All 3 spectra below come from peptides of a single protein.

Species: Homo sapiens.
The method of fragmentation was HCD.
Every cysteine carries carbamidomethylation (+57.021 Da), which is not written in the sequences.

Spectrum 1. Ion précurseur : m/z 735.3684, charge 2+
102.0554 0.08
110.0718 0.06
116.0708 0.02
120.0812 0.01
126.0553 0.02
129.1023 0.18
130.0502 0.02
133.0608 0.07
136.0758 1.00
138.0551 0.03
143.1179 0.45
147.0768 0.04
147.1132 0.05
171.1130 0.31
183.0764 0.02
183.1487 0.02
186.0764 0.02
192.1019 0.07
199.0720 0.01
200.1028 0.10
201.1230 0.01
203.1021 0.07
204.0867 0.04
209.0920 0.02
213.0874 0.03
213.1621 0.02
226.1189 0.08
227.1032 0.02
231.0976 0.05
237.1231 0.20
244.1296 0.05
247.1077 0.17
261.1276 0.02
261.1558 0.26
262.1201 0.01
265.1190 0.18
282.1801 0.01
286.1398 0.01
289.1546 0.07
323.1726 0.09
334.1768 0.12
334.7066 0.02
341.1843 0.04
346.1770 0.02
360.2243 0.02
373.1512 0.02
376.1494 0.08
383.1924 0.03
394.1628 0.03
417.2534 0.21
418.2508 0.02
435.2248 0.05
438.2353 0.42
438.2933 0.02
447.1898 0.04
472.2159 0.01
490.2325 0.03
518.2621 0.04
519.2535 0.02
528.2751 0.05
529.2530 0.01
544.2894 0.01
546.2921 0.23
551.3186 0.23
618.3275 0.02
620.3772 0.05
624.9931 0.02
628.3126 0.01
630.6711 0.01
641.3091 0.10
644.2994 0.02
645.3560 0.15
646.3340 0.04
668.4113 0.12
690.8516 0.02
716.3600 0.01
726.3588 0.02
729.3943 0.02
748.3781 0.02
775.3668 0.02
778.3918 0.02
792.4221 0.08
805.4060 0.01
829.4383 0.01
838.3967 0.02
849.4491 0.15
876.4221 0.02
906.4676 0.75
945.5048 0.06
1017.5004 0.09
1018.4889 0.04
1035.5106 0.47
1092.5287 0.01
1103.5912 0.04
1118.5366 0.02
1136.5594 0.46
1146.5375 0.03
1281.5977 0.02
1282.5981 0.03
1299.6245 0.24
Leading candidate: AVYTEGGFVEGVNK (99%)
What each peak is: 136.0758 (imm(Y)); 906.4676 (y(9)); 1035.5106 (y(10)); 1136.5594 (y(11)); 143.1179 (a(2)); 171.1130 (b(2)); 261.1558 (y(2)); 1299.6245 (y(12)); 546.2921 (y(5)); 237.1231 (internal YT-CO); 265.1190 (internal YT); 129.1023 (y(1)-H2O); 247.1077 (internal YT-H2O); 849.4491 (y(8)); 645.3560 (y(6)); 334.1768 (b(3)); 641.3091 (y(12)-H2O++); 1017.5004 (y(10)-H2O); 376.1494 (internal YTE-H2O); 792.4221 (y(7)); 102.0554 (imm(E)); 203.1021 (internal TE-CO); 231.0976 (internal TE); 435.2248 (b(4)); 147.1132 (y(1)); 244.1296 (y(2)-NH3); 528.2751 (y(5)-H2O); 518.2621 (y(10)++); 1018.4889 (y(10)-NH3); 213.0874 (internal TE-H2O); 394.1628 (internal YTE); 1282.5981 (y(12)-NH3); 726.3588 (prec-H2O++); 360.2243 (y(3)); 690.8516 (y(13)-H2O++); 120.0812 (imm(F)); 286.1398 (internal VEG); 262.1201 (internal GGF)

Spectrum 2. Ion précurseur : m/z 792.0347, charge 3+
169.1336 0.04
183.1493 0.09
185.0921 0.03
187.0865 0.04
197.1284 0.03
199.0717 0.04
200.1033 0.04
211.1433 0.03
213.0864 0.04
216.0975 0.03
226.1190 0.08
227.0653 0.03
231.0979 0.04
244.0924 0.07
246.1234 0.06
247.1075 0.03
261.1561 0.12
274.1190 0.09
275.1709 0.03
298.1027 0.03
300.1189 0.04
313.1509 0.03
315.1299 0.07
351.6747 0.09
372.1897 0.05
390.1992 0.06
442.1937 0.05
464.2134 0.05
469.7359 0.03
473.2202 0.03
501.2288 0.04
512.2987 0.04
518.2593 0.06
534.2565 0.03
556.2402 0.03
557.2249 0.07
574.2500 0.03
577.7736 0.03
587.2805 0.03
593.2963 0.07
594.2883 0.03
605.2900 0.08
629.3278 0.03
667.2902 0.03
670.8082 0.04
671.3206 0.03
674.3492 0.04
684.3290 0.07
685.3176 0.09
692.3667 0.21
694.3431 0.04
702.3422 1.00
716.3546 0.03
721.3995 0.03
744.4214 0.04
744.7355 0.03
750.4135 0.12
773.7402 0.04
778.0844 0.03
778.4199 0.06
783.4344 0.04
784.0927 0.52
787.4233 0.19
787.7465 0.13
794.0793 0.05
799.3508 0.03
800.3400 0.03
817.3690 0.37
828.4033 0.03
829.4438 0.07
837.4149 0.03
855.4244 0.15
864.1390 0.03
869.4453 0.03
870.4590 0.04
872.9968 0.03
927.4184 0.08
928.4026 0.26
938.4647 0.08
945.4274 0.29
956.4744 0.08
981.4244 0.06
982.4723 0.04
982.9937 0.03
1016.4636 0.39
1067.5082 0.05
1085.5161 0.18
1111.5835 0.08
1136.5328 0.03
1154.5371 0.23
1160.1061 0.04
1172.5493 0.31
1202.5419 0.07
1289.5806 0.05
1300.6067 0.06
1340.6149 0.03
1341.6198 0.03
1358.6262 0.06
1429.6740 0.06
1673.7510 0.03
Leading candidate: KTTFDVYTESWAQDPSQENK (99%)
What each peak is: 702.3422 (y(6)); 1016.4636 (y(9)); 817.3690 (y(7)); 1172.5493 (b(10)); 945.4274 (y(8)); 928.4026 (y(8)-NH3); 1154.5371 (b(10)-H2O); 692.3667 (b(6)); 1085.5161 (b(9)); 855.4244 (b(7)); 261.1561 (y(2)); 351.6747 (y(6)++); 685.3176 (y(6)-NH3); 274.1190 (internal SW); 956.4744 (b(8)); 605.2900 (y(5)); 927.4184 (y(8)-H2O); 938.4647 (b(8)-H2O); 1202.5419 (y(10)); 315.1299 (internal AQD); 593.2963 (b(5)); 684.3290 (y(6)-H2O); 244.0924 (internal QD); 246.1234 (internal SW-CO); 1429.6740 (b(12)); 390.1992 (y(3)); 518.2593 (y(4)); 1358.6262 (b(11)); 1289.5806 (y(11)); 464.2134 (y(8)-H2O++); 372.1897 (y(3)-H2O); 442.1937 (internal PSQE); 1067.5082 (b(9)-H2O); 200.1033 (internal AQ); 300.1189 (internal DPS); 501.2288 (y(4)-NH3); 674.3492 (b(6)-H2O); 231.0979 (internal TE); 670.8082 (b(11)-H2O++); 213.0864 (internal DP); 556.2402 (internal PSQEN); 800.3400 (y(7)-NH3); 216.0975 (internal SQ); 473.2202 (y(8)++); 534.2565 (b(9)-H2O++); 1341.6198 (b(11)-H2O isotope); 799.3508 (y(7)-H2O); 837.4149 (b(7)-H2O); 185.0921 (internal PS); 587.2805 (y(5)-H2O); 1340.6149 (b(11)-H2O); 577.7736 (b(10)-H2O++); 469.7359 (b(8)-H2O++); 313.1509 (internal PSQ)

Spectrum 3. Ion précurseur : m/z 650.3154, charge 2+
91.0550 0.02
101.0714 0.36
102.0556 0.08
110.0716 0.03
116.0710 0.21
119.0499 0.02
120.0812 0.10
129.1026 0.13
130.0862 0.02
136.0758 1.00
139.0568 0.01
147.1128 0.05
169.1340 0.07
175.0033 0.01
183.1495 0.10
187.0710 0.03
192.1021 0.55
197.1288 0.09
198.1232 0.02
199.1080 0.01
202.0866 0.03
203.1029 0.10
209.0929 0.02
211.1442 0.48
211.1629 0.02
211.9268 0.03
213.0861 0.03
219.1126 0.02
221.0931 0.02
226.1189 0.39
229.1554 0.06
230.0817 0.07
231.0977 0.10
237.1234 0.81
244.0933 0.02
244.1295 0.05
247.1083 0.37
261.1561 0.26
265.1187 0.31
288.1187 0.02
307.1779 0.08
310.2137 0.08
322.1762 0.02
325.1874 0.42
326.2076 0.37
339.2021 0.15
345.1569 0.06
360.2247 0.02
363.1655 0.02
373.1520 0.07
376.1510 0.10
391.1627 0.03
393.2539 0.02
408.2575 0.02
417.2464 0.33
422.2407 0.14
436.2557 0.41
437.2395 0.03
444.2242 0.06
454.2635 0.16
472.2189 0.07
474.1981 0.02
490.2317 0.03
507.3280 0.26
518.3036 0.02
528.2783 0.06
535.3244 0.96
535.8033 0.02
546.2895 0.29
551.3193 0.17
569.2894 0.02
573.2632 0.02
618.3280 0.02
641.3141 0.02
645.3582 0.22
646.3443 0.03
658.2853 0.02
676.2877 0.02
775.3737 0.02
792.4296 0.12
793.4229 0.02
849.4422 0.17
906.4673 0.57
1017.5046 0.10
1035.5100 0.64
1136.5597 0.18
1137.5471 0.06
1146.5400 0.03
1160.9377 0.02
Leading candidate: YTEGGFVEGVNK (99%)
What each peak is: 136.0758 (imm(Y)); 237.1234 (a(2)); 1035.5100 (y(10)); 906.4673 (y(9)); 247.1083 (b(2)-H2O); 417.2464 (y(4)); 265.1187 (b(2)); 546.2895 (y(5)); 261.1561 (y(2)); 645.3582 (y(6)); 1136.5597 (y(11)); 849.4422 (y(8)); 129.1026 (y(1)-H2O); 792.4296 (y(7)); 203.1029 (internal TE-CO); 1017.5046 (y(10)-H2O); 120.0812 (imm(F)); 231.0977 (internal TE); 376.1510 (b(3)-H2O); 102.0556 (imm(E)); 528.2783 (y(5)-H2O); 244.1295 (y(2)-NH3); 147.1128 (y(1)); 213.0861 (internal TE-H2O); 391.1627 (internal EGGF); 187.0710 (internal EG); 288.1187 (internal TEG); 360.2247 (y(3)); 641.3141 (prec-H2O++); 244.0933 (internal EGG); 130.0862 (y(1)-NH3)

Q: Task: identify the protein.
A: Bile salt-activated lipase (CEL, P19835).

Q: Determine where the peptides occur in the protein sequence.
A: AVYTEGGFVEGVNK (25-38), YTEGGFVEGVNK (27-38), KTTFDVYTESWAQDPSQENK (381-400).

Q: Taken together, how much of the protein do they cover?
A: Coverage 5% (34/753 residues).